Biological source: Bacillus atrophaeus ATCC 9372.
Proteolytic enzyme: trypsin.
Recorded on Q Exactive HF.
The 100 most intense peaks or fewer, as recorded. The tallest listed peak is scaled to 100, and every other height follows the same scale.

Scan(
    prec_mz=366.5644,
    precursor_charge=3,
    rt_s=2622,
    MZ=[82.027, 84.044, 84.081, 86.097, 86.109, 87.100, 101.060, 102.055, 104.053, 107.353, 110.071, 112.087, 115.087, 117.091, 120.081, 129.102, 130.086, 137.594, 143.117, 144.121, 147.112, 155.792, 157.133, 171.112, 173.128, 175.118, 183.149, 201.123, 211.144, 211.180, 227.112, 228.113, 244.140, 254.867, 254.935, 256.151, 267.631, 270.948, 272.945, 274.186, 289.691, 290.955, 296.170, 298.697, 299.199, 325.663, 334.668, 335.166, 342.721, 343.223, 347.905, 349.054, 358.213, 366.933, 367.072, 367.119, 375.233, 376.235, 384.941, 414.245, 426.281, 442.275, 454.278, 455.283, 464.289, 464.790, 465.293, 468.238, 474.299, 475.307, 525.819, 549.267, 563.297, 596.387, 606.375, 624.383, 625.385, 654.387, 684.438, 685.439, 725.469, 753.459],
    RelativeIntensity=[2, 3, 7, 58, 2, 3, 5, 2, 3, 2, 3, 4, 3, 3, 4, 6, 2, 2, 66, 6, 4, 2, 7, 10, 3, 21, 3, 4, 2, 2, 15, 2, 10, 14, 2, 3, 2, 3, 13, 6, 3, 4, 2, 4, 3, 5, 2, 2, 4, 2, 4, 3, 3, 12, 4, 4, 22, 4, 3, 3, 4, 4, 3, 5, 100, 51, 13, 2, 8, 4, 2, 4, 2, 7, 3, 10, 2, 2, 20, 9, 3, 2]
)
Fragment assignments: 86.097 -> imm L/I; 87.100 -> imm L/I isotope; 112.087 -> imm R-NH3; 137.594 -> y2++; 143.117 -> a2; 144.121 -> a2 isotope; 171.112 -> b2; 173.128 -> internal LS-CO; 175.118 -> y1; 183.149 -> internal PI-CO; 201.123 -> internal LS; 211.144 -> internal PI; 244.140 -> internal SR; 256.151 -> b5++; 274.186 -> y2; 342.721 -> y6++; 343.223 -> y6++ isotope; 375.233 -> y3; 376.235 -> y3 isotope; 414.245 -> b4; 454.278 -> internal LSRP; 455.283 -> y8-H2O++; 464.289 -> y8++; 464.790 -> y8++ isotope; 465.293 -> y8++ 2nd isotope; 474.299 -> y4; 475.307 -> y4 isotope; 596.387 -> a6; 606.375 -> b6-H2O; 624.383 -> b6; 625.385 -> b6 isotope; 684.438 -> y6; 685.439 -> y6 isotope
Putative peptide: GLSRPIVTVR
Estimated probability: 99%
Elemental formula: C48H88N16O13 | Cleavages seen: 7 of 9 | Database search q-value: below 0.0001 | Protein: ABC transmembrane type-1 domain-containing protein (BATR1942_03355, A0ABN3Z777) | Species: Bacillus atrophaeus | Order not fixed by the main ion series: G1-L2, S3-R4